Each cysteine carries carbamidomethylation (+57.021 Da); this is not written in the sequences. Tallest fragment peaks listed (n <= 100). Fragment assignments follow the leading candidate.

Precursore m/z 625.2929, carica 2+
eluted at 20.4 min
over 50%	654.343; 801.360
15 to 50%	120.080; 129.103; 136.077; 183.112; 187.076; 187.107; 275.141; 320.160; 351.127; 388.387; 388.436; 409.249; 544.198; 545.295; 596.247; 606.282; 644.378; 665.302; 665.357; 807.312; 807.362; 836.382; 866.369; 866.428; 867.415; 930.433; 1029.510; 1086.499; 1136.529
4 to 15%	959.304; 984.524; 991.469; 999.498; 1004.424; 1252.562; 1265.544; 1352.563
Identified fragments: y3+ +VYK 409.249 | y6+ +SSA 654.343 | y8+ +EM(+15.99) 930.433 | y9+ +V 1029.510 | y10+ +G 1086.499 | b3+ +YGV 320.160 | b5+ +EM(+15.99) 596.247 | y1-H2O+ 129.103 | y8-CH4SO+ 866.428 | immonium Y 136.077
Possible peptides:
- YGVEM(+15.99)SSAVYK (98%)
Modified residues: oxidation on M5
Elemental formula: C55H84N12O19S
Monoisotopic mass: 1248.5696 Da
Explained intensity: 34%
Backbone bonds with an ion: 5 of 10
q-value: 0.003
Source protein: Lipoxygenase (LOC101491605, A0A3Q7YAD4)

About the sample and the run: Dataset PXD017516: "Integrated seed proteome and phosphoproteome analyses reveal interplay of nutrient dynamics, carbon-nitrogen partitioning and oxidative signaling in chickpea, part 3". The sample was taken from Cicer arietinum. Phosphoproteome study of chickpea seeds across three sequential developmental phases (nutrient synthesis, accumulation and utilization), spanning the photoheterotrophic developing seed to mature and germinating seeds. TiO2-enriched phosphopeptides from each phase were analysed in triplicate. Experimental condition: material: seed; extract: TiO2 phosphopeptide enrichment. The proteins had been digested by trypsin. Recorded on TripleTOF 6600.